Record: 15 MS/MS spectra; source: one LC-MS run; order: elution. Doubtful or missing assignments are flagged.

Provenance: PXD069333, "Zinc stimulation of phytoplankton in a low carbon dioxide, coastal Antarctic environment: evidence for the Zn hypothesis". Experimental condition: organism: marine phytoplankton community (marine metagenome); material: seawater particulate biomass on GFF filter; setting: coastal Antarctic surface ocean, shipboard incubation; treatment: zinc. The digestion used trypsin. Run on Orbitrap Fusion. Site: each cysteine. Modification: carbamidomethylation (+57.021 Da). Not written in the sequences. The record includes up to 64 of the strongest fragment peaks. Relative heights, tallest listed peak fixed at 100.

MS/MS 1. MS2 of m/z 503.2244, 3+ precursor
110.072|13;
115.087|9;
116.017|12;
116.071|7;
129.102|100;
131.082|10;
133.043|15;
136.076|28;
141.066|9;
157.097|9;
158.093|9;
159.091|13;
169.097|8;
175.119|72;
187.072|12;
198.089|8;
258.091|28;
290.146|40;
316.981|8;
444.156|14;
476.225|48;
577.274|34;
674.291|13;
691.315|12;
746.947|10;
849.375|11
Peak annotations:
- y1, 175.119
- y2, 290.146
- y3, 476.225
- y4, 577.274
- y5, 691.315
- b3++, 157.097
- y1-NH3, 158.093
- y5-NH3, 674.291
- GE internal, 187.072
- PC internal, 258.091
- PCGE internal, 444.156
- Imm-C(cam), 133.043
- Imm-W, 159.091
Leading candidate: KSPCGEGTNTWDR
Probability correct: 99%

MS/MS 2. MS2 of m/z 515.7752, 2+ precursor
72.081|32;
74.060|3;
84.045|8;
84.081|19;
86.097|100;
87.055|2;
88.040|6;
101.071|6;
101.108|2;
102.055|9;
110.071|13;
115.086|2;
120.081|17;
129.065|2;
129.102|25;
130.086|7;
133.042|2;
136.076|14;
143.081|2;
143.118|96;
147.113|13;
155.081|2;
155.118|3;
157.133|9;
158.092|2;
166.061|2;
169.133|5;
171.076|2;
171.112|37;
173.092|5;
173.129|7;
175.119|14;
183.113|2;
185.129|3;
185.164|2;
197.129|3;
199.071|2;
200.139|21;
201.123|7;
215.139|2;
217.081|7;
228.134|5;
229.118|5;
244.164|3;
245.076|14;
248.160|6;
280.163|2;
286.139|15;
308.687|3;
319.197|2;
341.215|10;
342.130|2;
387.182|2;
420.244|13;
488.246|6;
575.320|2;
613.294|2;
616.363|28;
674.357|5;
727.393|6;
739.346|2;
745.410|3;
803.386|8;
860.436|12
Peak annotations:
- y1, 147.113
- y2, 248.160
- y3, 319.197
- y4, 420.244
- y6, 616.363
- y6++, 308.687
- y7, 745.410
- y8, 860.436
- b2, 171.112
- b3, 286.139
- y1-H2O, 129.102
- y1-NH3, 130.086
- y7-H2O, 727.393
- a2, 143.118
- TA-H2O internal, 155.081
- PV-CO internal, 169.133
- TA internal, 173.092
- VT-CO internal, 173.129
- VT-H2O internal, 183.113
- PV internal, 197.129
- VT internal, 201.123
- DE-CO internal, 217.081
- LD internal, 229.118
- DE internal, 245.076
- DEP internal, 342.130
- Imm-V, 72.081
- Imm-T, 74.060
- Imm-E-H2O, 84.045
- Imm-K-NH3, 84.081
- Imm-L/I, 86.097
- Imm-D, 88.040
- Imm-K, 101.108
- Imm-E, 102.055
Leading candidate: GLDEPVTATK
Probability correct: 99%

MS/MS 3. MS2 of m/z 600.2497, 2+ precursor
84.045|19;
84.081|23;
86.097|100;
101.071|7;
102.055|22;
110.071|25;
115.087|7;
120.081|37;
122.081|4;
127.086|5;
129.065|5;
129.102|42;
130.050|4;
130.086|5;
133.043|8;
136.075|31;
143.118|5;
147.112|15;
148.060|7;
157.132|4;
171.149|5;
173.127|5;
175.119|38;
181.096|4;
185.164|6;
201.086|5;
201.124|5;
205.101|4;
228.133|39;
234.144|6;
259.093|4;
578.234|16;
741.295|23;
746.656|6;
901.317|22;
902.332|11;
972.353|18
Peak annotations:
- y1, 175.119
- y4, 578.234
- y5, 741.295
- y6, 901.317
- y7, 972.353
- b3, 228.133
- Imm-Q-NH3, 84.045
- Imm-L/I, 86.097
- Imm-Q, 101.071
- Imm-C(cam), 133.043
- Imm-Y, 136.075
Leading candidate: GGLACYQCDR
Probability correct: 99%

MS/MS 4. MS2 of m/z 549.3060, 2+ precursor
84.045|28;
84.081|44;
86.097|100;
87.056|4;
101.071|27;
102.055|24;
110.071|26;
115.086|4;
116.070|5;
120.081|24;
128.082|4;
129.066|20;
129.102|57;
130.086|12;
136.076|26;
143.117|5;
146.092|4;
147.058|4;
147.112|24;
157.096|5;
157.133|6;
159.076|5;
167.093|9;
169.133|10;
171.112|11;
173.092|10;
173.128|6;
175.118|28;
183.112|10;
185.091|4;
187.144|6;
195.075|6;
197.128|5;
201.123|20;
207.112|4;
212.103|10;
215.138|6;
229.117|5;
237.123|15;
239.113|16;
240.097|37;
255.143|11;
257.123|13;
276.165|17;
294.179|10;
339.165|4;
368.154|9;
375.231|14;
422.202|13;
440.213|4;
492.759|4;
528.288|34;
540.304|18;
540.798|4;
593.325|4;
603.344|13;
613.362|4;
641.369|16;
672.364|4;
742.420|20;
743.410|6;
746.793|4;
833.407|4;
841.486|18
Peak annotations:
- y1, 175.118
- y6, 528.288
- y7, 641.369
- y8, 742.420
- y9, 841.486
- b2, 257.123
- y2-NH3, 255.143
- b2-H2O, 239.113
- b2-NH3, 240.097
- b3-NH3, 339.165
- b4-NH3, 440.213
- a1, 101.071
- precursor-H2O++, 540.304
- Imm-Q-NH3, 84.045
- Imm-L/I, 86.097
Leading candidate: QQVTLGGAAPR
Probability correct: 99%

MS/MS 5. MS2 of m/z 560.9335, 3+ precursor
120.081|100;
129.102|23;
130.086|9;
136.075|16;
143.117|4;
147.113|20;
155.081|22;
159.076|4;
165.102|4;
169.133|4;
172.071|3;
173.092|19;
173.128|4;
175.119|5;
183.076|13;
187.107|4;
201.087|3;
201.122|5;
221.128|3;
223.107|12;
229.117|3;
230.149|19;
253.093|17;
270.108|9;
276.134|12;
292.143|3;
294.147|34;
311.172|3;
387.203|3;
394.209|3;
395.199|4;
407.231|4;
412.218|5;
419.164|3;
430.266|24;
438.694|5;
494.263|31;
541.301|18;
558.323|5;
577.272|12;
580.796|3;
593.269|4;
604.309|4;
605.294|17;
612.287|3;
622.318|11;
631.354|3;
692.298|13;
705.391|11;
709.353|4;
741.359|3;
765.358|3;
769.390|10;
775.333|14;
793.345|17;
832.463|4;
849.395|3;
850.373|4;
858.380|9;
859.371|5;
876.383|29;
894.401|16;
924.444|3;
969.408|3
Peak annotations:
- y1, 147.113
- y2, 294.147
- y3, 407.231
- y4, 494.263
- y5, 622.318
- y6, 769.390
- y10++, 612.287
- b2, 201.087
- y1-H2O, 129.102
- y1-NH3, 130.086
- y2-CH4SO, 230.149
- y4-CH4SO, 430.266
- y5-CH4SO, 558.323
- y5-H2O, 604.309
- y5-NH3, 605.294
- y6-CH4SO, 705.391
- b2-H2O, 183.076
- b3-H2O, 270.108
- b6-H2O, 577.272
- b7-H2O, 692.298
- b8-H2O, 793.345
- b9-H2O, 894.401
- a2, 173.092
- AS internal, 159.076
- SI-CO internal, 173.128
- SI internal, 201.122
- HD internal, 253.093
- FQ internal, 276.134
- Imm-F, 120.081
Leading candidate: EASGIHDTTFQSIM(ox)K
Probability correct: 99%

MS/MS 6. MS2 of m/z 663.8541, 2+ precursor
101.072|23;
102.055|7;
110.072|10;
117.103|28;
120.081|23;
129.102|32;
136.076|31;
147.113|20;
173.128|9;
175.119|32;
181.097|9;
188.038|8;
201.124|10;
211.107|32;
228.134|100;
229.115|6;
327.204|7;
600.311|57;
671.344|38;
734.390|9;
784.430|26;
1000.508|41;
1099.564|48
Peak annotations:
- y1, 175.119
- y6, 600.311
- y7, 671.344
- y8, 784.430
- y10, 1000.508
- y11, 1099.564
- b2, 228.134
- b3, 327.204
- b2-NH3, 211.107
- Imm-Q, 101.072
- Imm-E, 102.055
Leading candidate: VQVSELAPGAAER
Probability correct: 99%

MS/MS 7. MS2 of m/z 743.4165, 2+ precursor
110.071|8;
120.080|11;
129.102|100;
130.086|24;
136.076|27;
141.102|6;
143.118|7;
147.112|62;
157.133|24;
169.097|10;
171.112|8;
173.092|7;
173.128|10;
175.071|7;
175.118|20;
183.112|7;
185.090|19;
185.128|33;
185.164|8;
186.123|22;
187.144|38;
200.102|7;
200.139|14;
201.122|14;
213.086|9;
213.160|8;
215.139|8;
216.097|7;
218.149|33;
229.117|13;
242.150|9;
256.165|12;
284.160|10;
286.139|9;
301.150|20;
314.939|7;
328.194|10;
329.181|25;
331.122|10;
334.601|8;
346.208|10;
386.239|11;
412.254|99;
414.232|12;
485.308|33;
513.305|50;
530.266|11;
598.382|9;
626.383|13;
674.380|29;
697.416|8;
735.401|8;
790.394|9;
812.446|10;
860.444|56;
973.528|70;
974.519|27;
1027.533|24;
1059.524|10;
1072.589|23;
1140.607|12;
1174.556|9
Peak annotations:
- y1, 147.112
- y8, 674.380
- y10, 860.444
- y11, 973.528
- y12, 1072.589
- b2, 186.123
- b3, 301.150
- b4, 414.232
- b5, 513.305
- b6, 626.383
- b8, 812.446
- y1-H2O, 129.102
- y1-NH3, 130.086
- y8-NH3++, 329.181
- b2-NH3, 169.097
- a4, 386.239
- a5, 485.308
- GDI internal, 286.139
- GEGS internal, 331.122
Leading candidate: KGDIVLGEGSGGLGVK
Probability correct: 40%
Lower-ranked matches: KGDILVGEGSGGLGVK 35%
These differ by one swap of neighbours.

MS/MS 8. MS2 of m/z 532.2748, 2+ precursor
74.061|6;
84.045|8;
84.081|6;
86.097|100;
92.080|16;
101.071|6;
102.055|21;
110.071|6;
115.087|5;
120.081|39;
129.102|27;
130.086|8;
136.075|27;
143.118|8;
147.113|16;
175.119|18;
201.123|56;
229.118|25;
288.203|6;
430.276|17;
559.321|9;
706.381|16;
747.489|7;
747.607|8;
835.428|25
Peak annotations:
- y1, 175.119
- y2, 288.203
- y4, 430.276
- y5, 559.321
- y6, 706.381
- y7, 835.428
- b2, 229.118
- a2, 201.123
- Imm-E-H2O, 84.045
- Imm-L/I, 86.097
- Imm-E, 102.055
- Imm-F, 120.081
Leading candidate: VEEFEAALR
Probability correct: 99%

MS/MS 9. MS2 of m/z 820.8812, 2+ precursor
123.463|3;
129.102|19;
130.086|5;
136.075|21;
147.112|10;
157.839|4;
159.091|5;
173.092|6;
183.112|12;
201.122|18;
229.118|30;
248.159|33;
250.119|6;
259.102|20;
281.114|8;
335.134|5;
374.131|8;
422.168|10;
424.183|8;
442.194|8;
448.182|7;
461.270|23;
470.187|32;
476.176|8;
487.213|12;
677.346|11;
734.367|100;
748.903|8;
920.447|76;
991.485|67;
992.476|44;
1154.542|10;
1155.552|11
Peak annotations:
- y1, 147.112
- y2, 248.159
- y4, 461.270
- y6, 677.346
- y7, 734.367
- y8, 920.447
- y9, 991.485
- y10, 1154.542
- b2, 229.118
- b5, 487.213
- y1-H2O, 129.102
- y1-NH3, 130.086
- b5-NH3, 470.187
- a2, 201.122
- SGN internal, 259.102
- GNY internal, 335.134
- DSGN internal, 374.131
- SGNY internal, 422.168
- Imm-Y, 136.075
- Imm-W, 159.091
- y10 isotope, 1155.552
Leading candidate: LDSGNYAWGSENVTK
Probability correct: 99%

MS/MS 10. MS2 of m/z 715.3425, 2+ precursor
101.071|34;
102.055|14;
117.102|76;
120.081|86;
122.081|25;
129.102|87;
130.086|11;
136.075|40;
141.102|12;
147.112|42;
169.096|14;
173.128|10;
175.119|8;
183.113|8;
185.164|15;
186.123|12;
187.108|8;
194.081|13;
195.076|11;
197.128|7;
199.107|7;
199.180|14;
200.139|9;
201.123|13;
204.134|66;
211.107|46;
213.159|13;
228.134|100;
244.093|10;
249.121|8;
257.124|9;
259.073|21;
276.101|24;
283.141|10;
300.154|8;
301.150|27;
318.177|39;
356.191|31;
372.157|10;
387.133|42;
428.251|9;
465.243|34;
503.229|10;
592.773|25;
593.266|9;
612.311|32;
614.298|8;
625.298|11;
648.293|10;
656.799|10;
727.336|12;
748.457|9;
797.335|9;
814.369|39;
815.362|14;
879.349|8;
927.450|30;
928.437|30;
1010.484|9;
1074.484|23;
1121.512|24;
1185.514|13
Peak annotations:
- y1, 147.112
- y2, 204.134
- y3, 318.177
- y4, 465.243
- y9, 1074.484
- b2, 228.134
- b3, 356.191
- y1-H2O, 129.102
- y1-NH3, 130.086
- y2-H2O, 186.123
- y2-NH3, 187.108
- y3-NH3, 301.150
- y10-NH3, 1185.514
- y10-H2O++, 592.773
- y10-NH3++, 593.266
- y11-H2O++, 656.799
- b2-NH3, 211.107
- a2, 200.139
- IS-CO internal, 173.128
- IS-H2O internal, 183.113
- IS internal, 201.123
- QQ internal, 257.124
- Imm-Q, 101.071
- Imm-F, 120.081
- Imm-Y, 136.075
Leading candidate: VQQMISDYFNGK
Probability correct: 99%

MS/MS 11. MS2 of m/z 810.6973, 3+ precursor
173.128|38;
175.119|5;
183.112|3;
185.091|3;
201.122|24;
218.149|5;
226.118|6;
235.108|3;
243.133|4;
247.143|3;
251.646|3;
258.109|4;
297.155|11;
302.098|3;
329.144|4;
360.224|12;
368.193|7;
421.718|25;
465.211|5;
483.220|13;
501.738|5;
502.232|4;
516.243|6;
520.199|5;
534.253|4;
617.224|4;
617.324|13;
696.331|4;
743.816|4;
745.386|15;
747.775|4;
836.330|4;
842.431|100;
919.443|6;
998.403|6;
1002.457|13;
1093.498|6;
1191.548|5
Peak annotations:
- y2, 218.149
- y4, 360.224
- y7, 617.324
- y9, 745.386
- y10, 842.431
- y10++, 421.718
- y11, 1002.457
- y11++, 501.738
- b2, 201.122
- b5, 534.253
- b9, 998.403
- b2-H2O, 183.112
- b5-H2O, 516.243
- b10-H2O, 1093.498
- a2, 173.128
- PGA internal, 226.118
- LE internal, 243.133
- VF internal, 247.143
- DAA internal, 258.109
- PGAA internal, 297.155
- ADD internal, 302.098
- AAAD internal, 329.144
- PGAAA internal, 368.193
- PGAAAD internal, 483.220
Leading candidate: TVFDAADDYLETSCPGAAADAAAK
Probability correct: 90%

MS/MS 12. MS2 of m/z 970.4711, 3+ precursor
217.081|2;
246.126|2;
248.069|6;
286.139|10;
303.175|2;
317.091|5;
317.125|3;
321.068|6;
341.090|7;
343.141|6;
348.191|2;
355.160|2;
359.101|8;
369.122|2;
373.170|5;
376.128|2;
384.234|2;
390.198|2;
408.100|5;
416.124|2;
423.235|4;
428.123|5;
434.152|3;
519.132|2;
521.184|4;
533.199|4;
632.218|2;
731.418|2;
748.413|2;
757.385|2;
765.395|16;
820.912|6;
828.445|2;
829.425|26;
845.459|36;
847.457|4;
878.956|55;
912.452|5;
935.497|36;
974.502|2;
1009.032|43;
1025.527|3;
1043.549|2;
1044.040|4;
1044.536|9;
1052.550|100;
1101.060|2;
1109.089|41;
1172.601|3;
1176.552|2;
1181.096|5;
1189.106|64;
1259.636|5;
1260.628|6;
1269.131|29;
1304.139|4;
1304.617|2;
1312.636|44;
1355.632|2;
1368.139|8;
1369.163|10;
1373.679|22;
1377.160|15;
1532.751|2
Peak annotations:
- y2, 303.175
- y6, 748.413
- y7, 845.459
- y7++, 423.235
- y8, 974.502
- y12, 1373.679
- y13++, 765.395
- y14++, 829.425
- y15++, 878.956
- y16++, 935.497
- y17++, 1009.032
- y18++, 1052.550
- y19++, 1109.089
- y20++, 1189.106
- y21++, 1269.131
- y22++, 1312.636
- y23++, 1377.160
- b3, 286.139
- b4, 373.170
- b5, 533.199
- b24++, 1368.139
- y7-NH3, 828.445
- y14-NH3++, 820.912
- y18-H2O++, 1043.549
- y18-NH3++, 1044.040
- b4-H2O, 355.160
- ES internal, 217.081
- SC internal, 248.069
- CC internal, 321.068
- LSF internal, 348.191
- VQR internal, 384.234
- SCC internal, 408.100
- CCL internal, 434.152
- SCCL internal, 521.184
- y18-NH3++ isotope, 1044.536
Leading candidate: GVESCCLSFIVQRPTSNEPGFQLQR
Probability correct: 99%

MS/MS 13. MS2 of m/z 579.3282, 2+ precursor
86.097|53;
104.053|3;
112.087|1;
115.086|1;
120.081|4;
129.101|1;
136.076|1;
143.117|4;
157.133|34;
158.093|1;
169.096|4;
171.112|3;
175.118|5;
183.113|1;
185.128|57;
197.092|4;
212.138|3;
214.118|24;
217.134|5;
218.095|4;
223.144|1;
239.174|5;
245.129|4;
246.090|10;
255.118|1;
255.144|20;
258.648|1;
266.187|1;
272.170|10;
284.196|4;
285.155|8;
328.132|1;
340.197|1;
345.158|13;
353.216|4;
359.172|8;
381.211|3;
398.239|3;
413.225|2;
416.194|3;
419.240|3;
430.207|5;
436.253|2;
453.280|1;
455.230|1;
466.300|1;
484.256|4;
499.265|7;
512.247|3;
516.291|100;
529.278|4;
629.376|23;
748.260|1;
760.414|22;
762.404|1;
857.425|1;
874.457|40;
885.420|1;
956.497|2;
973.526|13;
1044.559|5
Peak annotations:
- y1, 175.118
- y2, 272.170
- y3, 419.240
- y4, 516.291
- y5, 629.376
- y6, 760.414
- y7, 874.457
- y8, 973.526
- y9, 1044.559
- b2, 185.128
- b3, 284.196
- b4, 398.239
- b5, 529.278
- y1-NH3, 158.093
- y2-NH3, 255.144
- y4-NH3, 499.265
- y7-NH3, 857.425
- y8-NH3, 956.497
- b3-H2O, 266.187
- b4-NH3, 381.211
- b5-NH3, 512.247
- a2, 157.133
- AV-CO internal, 143.117
- AV internal, 171.112
- VN internal, 214.118
- MI-CO internal, 217.134
- NM-CO internal, 218.095
- MI internal, 245.129
- NM internal, 246.090
- AVN internal, 285.155
- VNM internal, 345.158
- NMI internal, 359.172
- AVNM internal, 416.194
- Imm-L/I, 86.097
- Imm-M, 104.053
- Imm-R-NH3, 112.087
- Imm-F, 120.081
Leading candidate: LAVNMIPFPR
Probability correct: 99%

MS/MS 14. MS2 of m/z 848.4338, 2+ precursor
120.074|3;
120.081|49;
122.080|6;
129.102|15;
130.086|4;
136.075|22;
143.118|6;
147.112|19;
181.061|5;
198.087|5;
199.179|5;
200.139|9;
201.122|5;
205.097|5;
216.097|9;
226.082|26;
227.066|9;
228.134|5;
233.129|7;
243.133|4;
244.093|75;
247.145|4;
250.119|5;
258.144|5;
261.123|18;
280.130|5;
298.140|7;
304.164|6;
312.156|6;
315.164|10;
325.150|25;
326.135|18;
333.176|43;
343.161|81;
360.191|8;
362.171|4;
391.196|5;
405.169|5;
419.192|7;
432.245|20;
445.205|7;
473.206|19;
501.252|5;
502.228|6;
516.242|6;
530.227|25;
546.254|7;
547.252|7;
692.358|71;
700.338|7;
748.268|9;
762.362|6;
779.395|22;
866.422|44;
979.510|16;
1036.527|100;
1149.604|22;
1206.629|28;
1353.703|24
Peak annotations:
- y1, 147.112
- y3, 333.176
- y4, 432.245
- y6, 692.358
- y7, 779.395
- y8, 866.422
- y9, 979.510
- y10, 1036.527
- y11, 1149.604
- y12, 1206.629
- y13, 1353.703
- b2, 244.093
- b3, 343.161
- b5, 547.252
- y1-H2O, 129.102
- y1-NH3, 130.086
- y2-H2O, 258.144
- y7-NH3, 762.362
- b2-H2O, 226.082
- b2-NH3, 227.066
- b3-H2O, 325.150
- b3-NH3, 326.135
- b4-NH3, 473.206
- b5-NH3, 530.227
- b7-NH3, 700.338
- a2, 216.097
- a3, 315.164
- IS internal, 201.122
- FG internal, 205.097
- GIG internal, 228.134
- PY-CO internal, 233.129
- VF internal, 247.145
- PY internal, 261.123
- VFG internal, 304.164
- PYV internal, 360.191
- DVF internal, 362.171
- DVFG internal, 419.192
- PYVGE internal, 546.254
- Imm-F, 120.081
- Imm-Y, 136.075
Leading candidate: QDVFGIGISSPYVGEK
Probability correct: 99%

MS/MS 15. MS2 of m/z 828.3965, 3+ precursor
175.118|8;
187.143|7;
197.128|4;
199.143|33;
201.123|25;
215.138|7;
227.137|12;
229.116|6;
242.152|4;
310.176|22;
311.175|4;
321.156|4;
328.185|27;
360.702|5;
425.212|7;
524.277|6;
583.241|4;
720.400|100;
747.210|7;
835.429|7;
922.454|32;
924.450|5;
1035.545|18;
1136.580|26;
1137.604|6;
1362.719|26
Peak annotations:
- y1, 175.118
- y3, 425.212
- y4, 524.277
- y6, 720.400
- y6++, 360.702
- y7, 835.429
- y8, 922.454
- y9, 1035.545
- y10, 1136.580
- b2, 229.116
- y2-NH3, 321.156
- b5-H2O, 583.241
- a2, 201.123
- IT-CO internal, 187.143
- PV internal, 197.128
- VV internal, 199.143
- IT internal, 215.138
Leading candidate: DLQEDFM(ox)NGAPITISDPVVSYR
Probability correct: 90%